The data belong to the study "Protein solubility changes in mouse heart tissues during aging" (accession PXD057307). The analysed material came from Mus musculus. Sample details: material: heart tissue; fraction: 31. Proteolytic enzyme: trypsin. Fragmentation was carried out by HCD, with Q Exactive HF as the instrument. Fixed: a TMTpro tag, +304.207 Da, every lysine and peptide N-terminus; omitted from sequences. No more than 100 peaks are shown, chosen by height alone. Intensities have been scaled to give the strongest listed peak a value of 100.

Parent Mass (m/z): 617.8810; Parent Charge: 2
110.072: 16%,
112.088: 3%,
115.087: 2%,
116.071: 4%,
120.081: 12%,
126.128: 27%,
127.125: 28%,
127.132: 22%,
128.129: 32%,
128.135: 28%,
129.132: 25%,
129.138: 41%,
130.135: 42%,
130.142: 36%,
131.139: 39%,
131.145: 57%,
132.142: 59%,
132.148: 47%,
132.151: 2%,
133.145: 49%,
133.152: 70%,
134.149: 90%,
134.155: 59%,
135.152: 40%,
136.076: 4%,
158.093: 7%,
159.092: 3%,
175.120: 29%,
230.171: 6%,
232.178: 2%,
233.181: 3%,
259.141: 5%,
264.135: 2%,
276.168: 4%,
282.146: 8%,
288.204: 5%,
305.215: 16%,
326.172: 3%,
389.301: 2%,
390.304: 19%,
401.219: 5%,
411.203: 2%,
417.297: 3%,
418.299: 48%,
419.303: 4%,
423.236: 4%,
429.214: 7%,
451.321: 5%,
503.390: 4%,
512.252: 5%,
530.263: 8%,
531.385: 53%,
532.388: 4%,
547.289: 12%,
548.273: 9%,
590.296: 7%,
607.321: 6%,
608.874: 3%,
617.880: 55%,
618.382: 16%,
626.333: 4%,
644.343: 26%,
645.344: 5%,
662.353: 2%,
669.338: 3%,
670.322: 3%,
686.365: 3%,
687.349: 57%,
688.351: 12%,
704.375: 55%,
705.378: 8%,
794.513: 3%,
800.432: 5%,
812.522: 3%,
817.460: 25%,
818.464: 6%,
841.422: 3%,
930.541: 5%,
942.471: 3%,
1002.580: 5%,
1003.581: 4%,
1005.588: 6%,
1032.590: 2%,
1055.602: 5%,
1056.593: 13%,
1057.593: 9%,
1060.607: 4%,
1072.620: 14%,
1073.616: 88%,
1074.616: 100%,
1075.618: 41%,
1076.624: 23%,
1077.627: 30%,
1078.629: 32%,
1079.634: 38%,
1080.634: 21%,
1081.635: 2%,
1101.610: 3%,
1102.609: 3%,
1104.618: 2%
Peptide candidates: {"IIPPSFTR": "firm"}
Intensity explained: 69%
Bond coverage: 6 of 7
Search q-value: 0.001
From protein: Titin (Ttn, A2ASS6)
Location: 8567-8574
Residues whose order the peaks leave open: P4-S5
Assignments:
112.088  immonium R-NH3
120.081  immonium F
126.128  reporter ion
127.125  reporter ion
127.132  reporter ion
128.129  reporter ion
128.135  reporter ion
129.132  reporter ion
129.138  reporter ion
130.135  reporter ion
130.142  reporter ion
131.139  reporter ion
131.145  reporter ion
132.142  reporter ion
132.148  reporter ion
132.151  reporter ion
133.145  reporter ion
133.152  reporter ion
134.149  reporter ion
134.155  reporter ion
135.152  reporter ion
158.093  y1-NH3
175.120  y1
259.141  y2-NH3
264.135  int PPS-H2O
276.168  y2
282.146  int PPS
305.215  intact tag
390.304  a1
418.299  b1
419.303  b1 13C
423.236  y3
429.214  int PPSF
503.390  a2
530.263  int PPSFT
531.385  b2
532.388  b2 13C
590.296  y5-NH3
607.321  y5
608.874  precursor-H2O(2+)
617.880  precursor(2+)
618.382  precursor(2+) 13C
686.365  y6-H2O
687.349  y6-NH3
688.351  y6-NH3 13C
704.375  y6
705.378  y6 13C
794.513  b5-H2O
800.432  y7-NH3
812.522  b5
817.460  y7
818.464  y7 13C